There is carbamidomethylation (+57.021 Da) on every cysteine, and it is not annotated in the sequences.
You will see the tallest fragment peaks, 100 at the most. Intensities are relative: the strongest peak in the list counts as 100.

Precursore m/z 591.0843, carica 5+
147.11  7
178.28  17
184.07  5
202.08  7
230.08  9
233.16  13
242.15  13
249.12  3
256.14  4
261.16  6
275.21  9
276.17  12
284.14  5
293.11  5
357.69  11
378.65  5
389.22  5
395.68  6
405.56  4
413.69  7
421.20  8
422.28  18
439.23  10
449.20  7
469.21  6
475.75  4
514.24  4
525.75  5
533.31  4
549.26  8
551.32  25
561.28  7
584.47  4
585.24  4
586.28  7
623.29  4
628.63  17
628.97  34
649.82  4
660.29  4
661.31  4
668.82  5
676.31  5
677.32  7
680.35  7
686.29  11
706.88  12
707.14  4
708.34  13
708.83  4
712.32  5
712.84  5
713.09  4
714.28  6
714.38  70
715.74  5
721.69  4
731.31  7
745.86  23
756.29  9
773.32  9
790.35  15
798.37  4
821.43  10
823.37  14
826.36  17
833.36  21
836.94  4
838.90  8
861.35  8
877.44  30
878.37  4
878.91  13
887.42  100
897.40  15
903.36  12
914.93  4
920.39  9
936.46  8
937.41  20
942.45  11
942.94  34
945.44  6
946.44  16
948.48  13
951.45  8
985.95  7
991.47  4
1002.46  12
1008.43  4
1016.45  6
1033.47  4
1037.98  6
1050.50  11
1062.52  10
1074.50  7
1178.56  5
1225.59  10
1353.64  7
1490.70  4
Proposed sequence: NDQRFEFLQPWHQYNAYYEFKK
Match confidence: 99%
Alternative assignments: nothing close
PTMs: none
Chemical formula: C140H187N35O37
Monoisotopic mass: 2950.3827 Da
Precursor mass error: +0.8 ppm
Explained intensity: 65%
Backbone bonds with an ion: 19 of 21
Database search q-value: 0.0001
Precursor neutral mass: 2950.385 Da
Labelled peaks: 147.11 y1, 202.08 a2, 230.08 b2, 233.16 internal FL-CO, 242.15 internal LQ, 256.14 internal PW-CO, 261.16 internal FL, 275.21 y2, 276.17 internal FK, 284.14 internal PW, 293.11 internal YE, 357.69 y5 2+, 389.22 internal FLQ, 395.68 b6 2+, 421.20 internal PWH, 422.28 y3, 439.23 y6 2+, 469.21 b7 2+, 514.24 b4, 525.75 b8 2+, 533.31 y4-H2O, 549.26 internal QPWH, 551.32 y4, 561.28 internal QRFE, 661.31 b5, 668.82 y10-NH3 2+, 677.32 y10 2+, 712.32 internal PWHQY, 714.38 y5, 745.86 y11 2+, 773.32 b6-NH3, 790.35 b6, 826.36 internal PWHQYN, 838.90 y12 2+, 877.44 y6, 878.91 y13-NH3 2+, 887.42 y13 2+, 920.39 b7-NH3, 937.41 b7, 942.45 y14-H2O 2+, 942.94 y14-NH3 2+, 945.44 b14 2+, 948.48 y7, 951.45 y14 2+, 1002.46 b15 2+, 1033.47 b8-NH3, 1037.98 b16 2+, 1050.50 b8, 1062.52 y8, 1178.56 b9, 1225.59 y9, 1353.64 y10, 1490.70 y11

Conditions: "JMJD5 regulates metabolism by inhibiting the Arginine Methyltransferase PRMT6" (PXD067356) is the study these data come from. Organisms in this study: Homo sapiens and Mus musculus. Sample conditions: genotype: JMJD5 wild type. Protein cleavage by trypsin. Spectra from Orbitrap Fusion Lumos, fragmentation method HCD.